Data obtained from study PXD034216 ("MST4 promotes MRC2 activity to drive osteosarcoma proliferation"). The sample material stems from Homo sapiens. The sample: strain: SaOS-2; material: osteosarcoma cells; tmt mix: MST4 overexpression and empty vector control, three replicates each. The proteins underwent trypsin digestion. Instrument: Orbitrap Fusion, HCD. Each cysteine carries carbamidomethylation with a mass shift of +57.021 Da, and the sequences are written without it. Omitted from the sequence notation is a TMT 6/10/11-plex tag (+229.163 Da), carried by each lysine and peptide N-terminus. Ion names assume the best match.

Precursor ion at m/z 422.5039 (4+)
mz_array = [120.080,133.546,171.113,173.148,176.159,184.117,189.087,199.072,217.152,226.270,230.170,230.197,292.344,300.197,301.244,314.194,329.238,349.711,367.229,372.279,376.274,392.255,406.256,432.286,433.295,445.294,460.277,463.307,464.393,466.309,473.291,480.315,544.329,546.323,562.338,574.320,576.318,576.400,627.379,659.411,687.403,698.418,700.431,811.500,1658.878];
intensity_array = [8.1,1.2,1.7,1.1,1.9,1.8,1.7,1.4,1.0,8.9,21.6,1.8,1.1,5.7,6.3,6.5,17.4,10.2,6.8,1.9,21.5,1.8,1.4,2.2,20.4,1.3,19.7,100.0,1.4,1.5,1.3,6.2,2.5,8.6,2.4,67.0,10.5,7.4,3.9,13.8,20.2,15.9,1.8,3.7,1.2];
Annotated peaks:
- imm F, 120.080
- b1++, 184.117
- y2++, 217.152
- intact tag, 230.170
- b3++, 314.194
- b4++, 349.711
- b1, 367.229
- y1, 376.274
- b5++, 406.256
- y2, 433.295
- b2, 480.315
- y3-H2O, 544.329
- y3, 562.338
- b3, 627.379
- b4, 698.418
- b5, 811.500
Proposed sequence: HLFAILGGSEGK [0.99]
PTMs: only the fixed ones | Formula: C72[13C]8H129N17[15N]2O20 | Precursor mass error: -0.3 ppm | Protein match: Stalled ribosome sensor GCN1 (GCN1, Q92616) | Position in protein: 341-352 | Protein's organism: Homo sapiens | Measured neutral mass: 1685.986 Da | Residues the ladder does not order: L6-S9